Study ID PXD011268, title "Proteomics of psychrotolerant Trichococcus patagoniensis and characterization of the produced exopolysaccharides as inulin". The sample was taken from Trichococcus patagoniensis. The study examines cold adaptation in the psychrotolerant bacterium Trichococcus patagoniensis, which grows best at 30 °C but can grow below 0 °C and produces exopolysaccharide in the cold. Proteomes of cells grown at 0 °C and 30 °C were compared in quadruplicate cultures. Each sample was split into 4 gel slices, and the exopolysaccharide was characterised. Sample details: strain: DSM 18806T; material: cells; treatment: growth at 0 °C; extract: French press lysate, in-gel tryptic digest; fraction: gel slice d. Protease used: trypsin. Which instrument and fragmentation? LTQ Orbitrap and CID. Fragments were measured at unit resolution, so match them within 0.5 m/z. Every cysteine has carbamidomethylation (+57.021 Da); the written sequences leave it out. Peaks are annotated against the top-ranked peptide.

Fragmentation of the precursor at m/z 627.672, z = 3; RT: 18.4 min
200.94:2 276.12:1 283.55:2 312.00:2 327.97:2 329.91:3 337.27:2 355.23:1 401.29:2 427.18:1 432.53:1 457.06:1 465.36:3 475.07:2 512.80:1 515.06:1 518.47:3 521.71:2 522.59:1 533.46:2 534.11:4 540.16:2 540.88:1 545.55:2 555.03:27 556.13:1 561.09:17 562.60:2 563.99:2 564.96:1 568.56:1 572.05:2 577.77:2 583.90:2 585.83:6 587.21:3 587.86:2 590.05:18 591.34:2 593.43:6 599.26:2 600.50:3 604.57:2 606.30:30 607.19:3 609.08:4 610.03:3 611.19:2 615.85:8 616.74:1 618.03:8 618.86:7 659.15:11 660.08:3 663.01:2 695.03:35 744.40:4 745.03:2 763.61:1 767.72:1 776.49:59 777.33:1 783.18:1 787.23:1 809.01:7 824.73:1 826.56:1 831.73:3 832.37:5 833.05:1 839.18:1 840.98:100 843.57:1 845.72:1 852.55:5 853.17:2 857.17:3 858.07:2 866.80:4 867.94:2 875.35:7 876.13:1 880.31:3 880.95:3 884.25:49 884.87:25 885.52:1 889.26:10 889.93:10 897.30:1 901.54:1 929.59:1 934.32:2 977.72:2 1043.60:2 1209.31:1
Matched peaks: [(585.83, "y9(2+)"), (659.15, "y10(2+)"), (695.03, "y11(2+)"), (776.49, "y12(2+)"), (840.98, "y13(2+)"), (561.09, "y13(3+)"), (884.25, "y14(2+)"), (590.05, "y14(3+)"), (200.94, "b2"), (555.03, "y13-H2O(3+)")]
Candidate: LSEYAM(+15.99)QLQEKQKLR (0.99)
Molecular formula: C81H137N23O26S; Explained intensity: 55%; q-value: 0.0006; Observed mass: 1879.994 Da